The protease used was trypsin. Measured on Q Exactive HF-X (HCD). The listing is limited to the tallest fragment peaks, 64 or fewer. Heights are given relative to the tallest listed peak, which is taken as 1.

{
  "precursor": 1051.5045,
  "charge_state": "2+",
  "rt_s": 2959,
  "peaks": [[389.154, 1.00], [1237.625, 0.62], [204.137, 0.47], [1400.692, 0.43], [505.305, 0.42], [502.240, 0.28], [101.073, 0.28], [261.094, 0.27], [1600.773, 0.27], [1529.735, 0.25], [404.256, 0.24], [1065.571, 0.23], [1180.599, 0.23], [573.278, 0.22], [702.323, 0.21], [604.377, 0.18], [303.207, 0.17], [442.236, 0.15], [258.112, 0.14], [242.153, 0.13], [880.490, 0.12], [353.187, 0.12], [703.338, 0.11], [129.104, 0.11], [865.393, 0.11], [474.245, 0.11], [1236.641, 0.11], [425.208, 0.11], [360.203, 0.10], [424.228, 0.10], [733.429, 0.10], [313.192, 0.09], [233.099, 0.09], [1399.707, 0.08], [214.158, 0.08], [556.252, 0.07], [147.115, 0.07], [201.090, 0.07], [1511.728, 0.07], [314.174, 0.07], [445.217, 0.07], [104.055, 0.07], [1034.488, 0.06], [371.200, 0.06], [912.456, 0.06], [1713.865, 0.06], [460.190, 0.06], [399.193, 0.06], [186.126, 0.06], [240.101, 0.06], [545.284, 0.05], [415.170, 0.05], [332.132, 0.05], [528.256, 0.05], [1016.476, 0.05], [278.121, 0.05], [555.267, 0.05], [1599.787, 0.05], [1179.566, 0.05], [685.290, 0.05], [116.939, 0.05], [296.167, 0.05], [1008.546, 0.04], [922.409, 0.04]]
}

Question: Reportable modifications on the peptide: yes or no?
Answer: Yes, this peptide has deamidation on N9.

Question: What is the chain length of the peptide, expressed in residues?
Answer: Residue count: 19.

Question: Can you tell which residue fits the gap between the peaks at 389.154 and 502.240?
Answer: With a residue mass of 113.084, leucine or isoleucine (L/I) matches the gap of 113.086.

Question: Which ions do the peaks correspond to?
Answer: b3+ at 389.15; y12+ at 1237.63; y2+ at 204.14; y13+ at 1400.69; y5+ at 505.31; b4+ at 502.24; Imm-Q at 101.07; b2+ at 261.09; y15+ at 1600.77; y14+ at 1529.74; y4+ at 404.26; y10+ at 1065.57; y11+ at 1180.60; b5+ at 573.28; b6+ at 702.32; y6+ at 604.38; y3+ at 303.21; int. EQLA at 442.24; int. EQ at 258.11; int. QL at 242.15; y8+ at 880.49; int. EQL-H2O at 353.19; y1-H2O+ at 129.10; b7+ at 865.39; a4+ at 474.25; int. QLA at 313.19; a2+ at 233.10; int. QL-CO at 214.16; b5-NH3+ at 556.25; y1+ at 147.12; int. AE at 201.09; y14-H2O+ at 1511.73; int. LAE at 314.17; Imm-M at 104.06; int. EQL at 371.20; y17-H2O++ at 912.46; y16+ at 1713.87; y2-H2O+ at 186.13; int. EQ-H2O at 240.10; a5+ at 545.28; b5-H2O+ at 555.27; b6-NH3+ at 685.29; int. LAE-H2O at 296.17; y9+ at 1008.55; b8+ at 922.41

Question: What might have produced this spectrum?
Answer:
  MEQLAEYGN[Deamidated]GQFEVTTVGK | 99%

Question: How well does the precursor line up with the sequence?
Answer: The deviation from the calculated m/z of 1051.4910 is +12.9 ppm.

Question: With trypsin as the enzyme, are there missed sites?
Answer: No, none.

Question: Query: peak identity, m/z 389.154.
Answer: The ion observed at m/z 389.154 is b3+. It represents the first 3 residues (MEQ), charge 1+.